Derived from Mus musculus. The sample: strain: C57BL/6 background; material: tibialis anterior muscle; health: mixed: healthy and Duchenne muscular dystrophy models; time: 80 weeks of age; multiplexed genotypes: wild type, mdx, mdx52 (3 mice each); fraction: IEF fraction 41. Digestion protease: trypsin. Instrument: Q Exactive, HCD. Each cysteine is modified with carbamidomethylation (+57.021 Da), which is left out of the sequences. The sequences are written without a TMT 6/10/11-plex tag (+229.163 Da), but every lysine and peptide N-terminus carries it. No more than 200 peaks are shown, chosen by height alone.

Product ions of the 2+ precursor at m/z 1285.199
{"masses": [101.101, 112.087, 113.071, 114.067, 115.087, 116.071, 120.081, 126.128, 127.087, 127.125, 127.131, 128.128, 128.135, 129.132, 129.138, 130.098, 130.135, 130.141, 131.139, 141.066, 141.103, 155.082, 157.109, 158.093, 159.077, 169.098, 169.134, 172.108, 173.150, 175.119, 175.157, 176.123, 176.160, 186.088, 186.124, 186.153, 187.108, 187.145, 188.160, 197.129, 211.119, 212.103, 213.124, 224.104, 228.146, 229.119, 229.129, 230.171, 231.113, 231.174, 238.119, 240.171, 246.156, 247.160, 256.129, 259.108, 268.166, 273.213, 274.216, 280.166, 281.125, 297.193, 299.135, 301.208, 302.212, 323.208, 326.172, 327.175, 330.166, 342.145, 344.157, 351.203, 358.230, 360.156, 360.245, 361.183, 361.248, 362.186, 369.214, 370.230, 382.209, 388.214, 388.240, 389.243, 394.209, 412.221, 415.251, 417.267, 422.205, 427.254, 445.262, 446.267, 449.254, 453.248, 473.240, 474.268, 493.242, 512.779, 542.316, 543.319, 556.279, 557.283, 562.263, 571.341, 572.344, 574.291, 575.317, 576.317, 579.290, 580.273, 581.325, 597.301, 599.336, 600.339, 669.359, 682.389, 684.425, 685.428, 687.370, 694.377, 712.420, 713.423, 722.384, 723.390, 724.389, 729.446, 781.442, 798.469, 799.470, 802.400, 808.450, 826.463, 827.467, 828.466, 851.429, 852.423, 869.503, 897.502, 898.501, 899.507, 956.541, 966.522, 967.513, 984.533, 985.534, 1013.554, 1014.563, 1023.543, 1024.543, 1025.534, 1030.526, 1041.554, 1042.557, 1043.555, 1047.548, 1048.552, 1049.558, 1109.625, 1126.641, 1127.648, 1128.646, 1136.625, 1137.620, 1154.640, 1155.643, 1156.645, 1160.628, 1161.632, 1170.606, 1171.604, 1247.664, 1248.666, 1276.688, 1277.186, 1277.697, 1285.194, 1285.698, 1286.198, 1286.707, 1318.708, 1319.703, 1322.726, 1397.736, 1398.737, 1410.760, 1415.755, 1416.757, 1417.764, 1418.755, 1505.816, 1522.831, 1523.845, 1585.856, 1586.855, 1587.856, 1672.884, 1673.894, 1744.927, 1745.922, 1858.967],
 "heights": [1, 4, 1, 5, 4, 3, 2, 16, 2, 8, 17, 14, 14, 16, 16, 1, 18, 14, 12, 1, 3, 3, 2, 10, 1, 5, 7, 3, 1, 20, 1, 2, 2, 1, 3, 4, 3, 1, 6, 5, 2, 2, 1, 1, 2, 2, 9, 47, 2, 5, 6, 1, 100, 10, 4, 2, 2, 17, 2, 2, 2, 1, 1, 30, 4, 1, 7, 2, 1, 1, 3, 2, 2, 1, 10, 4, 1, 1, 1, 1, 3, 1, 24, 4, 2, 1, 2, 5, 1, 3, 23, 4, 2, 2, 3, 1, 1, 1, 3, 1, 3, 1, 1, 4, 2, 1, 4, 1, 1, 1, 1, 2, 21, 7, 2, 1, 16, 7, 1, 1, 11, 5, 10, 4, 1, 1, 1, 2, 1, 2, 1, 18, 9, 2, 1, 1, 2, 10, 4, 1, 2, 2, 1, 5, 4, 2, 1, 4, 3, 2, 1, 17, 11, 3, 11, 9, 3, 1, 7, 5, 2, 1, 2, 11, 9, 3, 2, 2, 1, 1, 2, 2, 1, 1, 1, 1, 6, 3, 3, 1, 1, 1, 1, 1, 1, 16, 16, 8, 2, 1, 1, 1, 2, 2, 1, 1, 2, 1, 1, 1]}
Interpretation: ASGPGLNASGIPASLPVEFTIDAR (confident)
Modifications: only the fixed ones
Formula: C111[13C]4H186N29[15N]O36
Backbone bonds with an ion: 22 of 23
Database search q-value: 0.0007
From protein: Filamin-C (Flnc, Q8VHX6)
Taxon: Mus musculus
Order not fixed by the main ion series: P16-V17
Fragment annotation: Imm-R-17 112.09, Imm-F 120.08, tag reporter 126.13, internal GP-28 127.09, tag reporter 127.13, tag reporter 127.13, tag reporter 128.13, tag reporter 128.14, tag reporter 129.13, tag reporter 129.14, tag reporter 130.14, tag reporter 130.14, tag reporter 131.14, internal AS-18 141.07, internal PA-28 141.10, internal GP 155.08, y1-18 157.11, y1-17 158.09, internal AS 159.08, internal PA 169.10, internal PV-28 169.13, y1 175.12, y1 M+1 176.12, internal NA 186.09, internal PV 197.13, internal GPG 212.10, y2-18 228.15, internal VE 229.12, y2-17 229.13, cleaved tag 230.17, cleaved tag M+1 231.17, internal PAS-18 238.12, y2 246.16, y2 M+1 247.16, internal PAS 256.13, internal PGL 268.17, a1 273.21, a1 M+1 274.22, internal SGPG 299.14, b1 301.21, b1 M+1 302.21, internal PVE 326.17, internal PVE M+1 327.18, internal TID 330.17, y3-17 344.16, a2 360.25, y3 361.18, a2 M+1 361.25, y3 M+1 362.19, internal IPAS 369.21, b2-18 370.23, internal PGLN 382.21, b2 388.24, b2 M+1 389.24, a3 417.27, b3-18 427.25, b3 445.26, b3 M+1 446.27, internal PGLNA 453.25, internal PVEF 473.24, y4 474.27, b4 542.32, b4 M+1 543.32, a5 571.34, a5 M+1 572.34, internal PVEFT 574.29, y5 575.32, y5 M+1 576.32, b5-18 581.33, b5 599.34, b5 M+1 600.34, a6 684.43, a6 M+1 685.43, internal PVEFTI 687.37, b6 712.42, b6 M+1 713.42, y6 722.38, y6 M+1 723.39, y6 M+2 724.39, a7 798.47, a7 M+1 799.47, b7-18 808.45, b7 826.46, b7 M+1 827.47, b7 M+2 828.47, y7 851.43, a8 869.50, b8 897.50, b8 M+1 898.50, b8 M+2 899.51, a9 956.54, b9-18 966.52, b9-17 967.51, b9 984.53, b9 M+1 985.53, a10 1013.55, a10 M+1 1014.56, b10-18 1023.54, b10-18 M+1 1024.54, y9-17 1030.53, b10 1041.55, b10 M+1 1042.56, b10 M+2 1043.56, y9 1047.55, y9 M+1 1048.55, y9 M+2 1049.56, a11 1126.64, a11 M+1 1127.65, a11 M+2 1128.65, b11-18 1136.63, b11-17 1137.62, b11 1154.64, b11 M+1 1155.64, b11 M+2 1156.65, y10 1160.63, y10 M+1 1161.63, y11 1247.66, y11 M+1 1248.67, prec-17^2 1276.69, prec-17^2 M+1 1277.19, prec-17^2 M+2 1277.70, prec^2 1285.19, y12 1318.71, y12 M+1 1319.70, b13 1322.73, y13-18 1397.74, y13-17 1398.74, y13 1415.76, y13 M+1 1416.76, y13 M+2 1417.76, y13 M+3 1418.76, b15-17 1505.82, y15 1585.86, y15 M+1 1586.86, y15 M+2 1587.86, y16 1672.88, y16 M+1 1673.89